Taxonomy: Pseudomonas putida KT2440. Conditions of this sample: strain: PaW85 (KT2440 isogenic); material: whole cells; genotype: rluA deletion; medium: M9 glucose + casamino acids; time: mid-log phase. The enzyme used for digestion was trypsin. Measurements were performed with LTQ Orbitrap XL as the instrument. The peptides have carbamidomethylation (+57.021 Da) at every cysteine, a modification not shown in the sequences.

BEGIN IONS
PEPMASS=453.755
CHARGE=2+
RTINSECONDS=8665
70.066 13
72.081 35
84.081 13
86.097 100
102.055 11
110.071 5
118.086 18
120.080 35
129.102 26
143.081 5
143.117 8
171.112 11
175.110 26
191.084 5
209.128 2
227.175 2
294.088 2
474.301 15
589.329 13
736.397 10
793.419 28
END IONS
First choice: LGFDSLVR (high)
PTMs: none; Formula: C41H67N11O12; Monoisotopic mass: 905.4971 Da; Backbone bonds with an ion: 4 of 7; Protein match: Imidazole glycerol phosphate synthase subunit HisH (hisH, Q88R44); Measured neutral mass: 905.495 Da; Order not fixed by the main ion series: S5-R8
Fragment annotation:
m/z 72.081: immonium V
m/z 86.097: immonium L/I
m/z 120.080: immonium F
m/z 143.117: a2
m/z 171.112: b2
m/z 474.301: y4
m/z 589.329: y5
m/z 736.397: y6
m/z 793.419: y7